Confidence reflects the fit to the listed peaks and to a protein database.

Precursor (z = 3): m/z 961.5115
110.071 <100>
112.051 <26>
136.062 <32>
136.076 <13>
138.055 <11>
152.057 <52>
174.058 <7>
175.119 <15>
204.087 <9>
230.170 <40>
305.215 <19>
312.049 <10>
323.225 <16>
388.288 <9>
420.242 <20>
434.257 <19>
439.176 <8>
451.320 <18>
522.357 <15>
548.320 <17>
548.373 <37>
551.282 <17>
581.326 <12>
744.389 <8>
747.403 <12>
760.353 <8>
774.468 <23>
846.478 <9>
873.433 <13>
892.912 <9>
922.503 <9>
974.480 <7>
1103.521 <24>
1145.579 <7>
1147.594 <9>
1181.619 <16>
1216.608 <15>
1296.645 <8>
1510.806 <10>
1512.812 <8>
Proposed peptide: [+304.2071]-EFYETEIPQK[+304.2071]EQDDAK[+304.2071]
Estimated confidence: firm, 99%
Competing matches: none in contention
Elemental formula: C110[13C]21H203N23[15N]6O42 | Precursor error: -1.4 ppm | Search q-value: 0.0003 | Protein: Coiled-coil domain-containing protein 141 (CCDC141, Q6ZP82) | Position in protein: 583-598 | Measured neutral mass: 2881.513 Da | Residues whose order the peaks leave open: P8-D14
What each peak is:
ion	m/z
y1	451.320
y2	522.357
b1	434.257
b2	581.326
b3	744.389
b4	873.433
b5	974.480
b6	1103.521
b7	1216.608
imm Y	136.076
intact tag	305.215

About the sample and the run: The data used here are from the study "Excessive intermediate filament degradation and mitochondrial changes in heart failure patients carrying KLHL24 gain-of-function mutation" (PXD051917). Sample species: Homo sapiens. Proteolysis: trypsin. The measurements used Orbitrap Exploris 480 as the mass spectrometer and HCD for fragmentation.